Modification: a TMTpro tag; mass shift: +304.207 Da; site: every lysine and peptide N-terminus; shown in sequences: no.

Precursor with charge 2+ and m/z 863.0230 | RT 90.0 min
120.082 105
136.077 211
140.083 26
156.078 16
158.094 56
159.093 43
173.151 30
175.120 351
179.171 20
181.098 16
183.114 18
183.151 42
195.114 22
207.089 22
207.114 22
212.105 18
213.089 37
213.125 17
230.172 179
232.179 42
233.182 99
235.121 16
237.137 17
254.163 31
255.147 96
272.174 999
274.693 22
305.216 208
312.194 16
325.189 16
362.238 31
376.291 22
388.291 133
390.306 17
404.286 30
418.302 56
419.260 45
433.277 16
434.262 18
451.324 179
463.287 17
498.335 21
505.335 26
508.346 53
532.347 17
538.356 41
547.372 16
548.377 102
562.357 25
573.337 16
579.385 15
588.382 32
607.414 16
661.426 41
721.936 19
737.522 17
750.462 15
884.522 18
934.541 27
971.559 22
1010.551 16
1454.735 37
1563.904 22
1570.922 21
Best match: GGPGPTLSFVGK (confidence 0.90)
Mods: only the fixed ones; Molecular formula: C67[13C]14H131N15[15N]4O21; Calculated mass: 1724.0118 Da; Precursor mass error: +11.4 ppm; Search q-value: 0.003; Protein match: Telomerase RNA component interacting RNase (Trir, Q9D735); Location: 104-115; Species: Mus musculus; Residues the ladder does not order: P3-G4, P5-L7
Annotation: {"whole tag": 305.216, "y1": 451.324, "F immonium": 120.082, "y2": 508.346, "b2": 419.260, "b1": 362.238, "b8": 971.559, "b7": 884.522, "y3": 607.414, "b4": 573.337}

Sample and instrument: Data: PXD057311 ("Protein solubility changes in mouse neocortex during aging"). Sample source (organism): Mus musculus. Sample details: run type: fraction series; material: neocortex; fraction: basic pH fraction 20. enzyme=trypsin. Mass spectrometer: Orbitrap Exploris 480. Fragmentation method: HCD.